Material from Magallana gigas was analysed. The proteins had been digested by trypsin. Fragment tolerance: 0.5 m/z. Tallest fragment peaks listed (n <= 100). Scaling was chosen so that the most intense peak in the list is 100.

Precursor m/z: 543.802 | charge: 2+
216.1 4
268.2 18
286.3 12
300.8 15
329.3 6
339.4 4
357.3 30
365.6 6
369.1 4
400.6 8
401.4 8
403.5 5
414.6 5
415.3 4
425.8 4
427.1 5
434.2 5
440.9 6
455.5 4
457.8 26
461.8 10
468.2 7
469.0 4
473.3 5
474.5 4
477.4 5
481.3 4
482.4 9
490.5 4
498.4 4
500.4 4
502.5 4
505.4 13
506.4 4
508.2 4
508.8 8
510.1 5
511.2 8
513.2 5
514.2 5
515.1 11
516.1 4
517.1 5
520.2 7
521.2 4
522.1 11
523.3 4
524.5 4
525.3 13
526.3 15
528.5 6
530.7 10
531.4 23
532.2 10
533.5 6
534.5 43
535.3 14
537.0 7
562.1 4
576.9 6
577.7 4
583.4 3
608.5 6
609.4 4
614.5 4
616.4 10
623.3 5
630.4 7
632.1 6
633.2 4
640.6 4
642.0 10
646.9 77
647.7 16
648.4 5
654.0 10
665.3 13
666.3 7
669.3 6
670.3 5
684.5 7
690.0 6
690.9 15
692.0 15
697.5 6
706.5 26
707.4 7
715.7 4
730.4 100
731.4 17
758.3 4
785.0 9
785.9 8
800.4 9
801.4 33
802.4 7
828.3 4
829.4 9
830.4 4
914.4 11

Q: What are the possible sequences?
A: ATIAPMVQGAK (0.98)

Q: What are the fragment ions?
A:
268.2: b3-H2O
286.3: b3
357.3: b4
457.8: y9^2
534.5: parent-H2O^2
730.4: y7
731.4: y7 isotope
801.4: y8
802.4: y8 isotope
914.4: y9

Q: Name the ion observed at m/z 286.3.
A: The ion b3 gives the peak at m/z 286.3; it corresponds to the first 3 residues (ATI), charge 1+.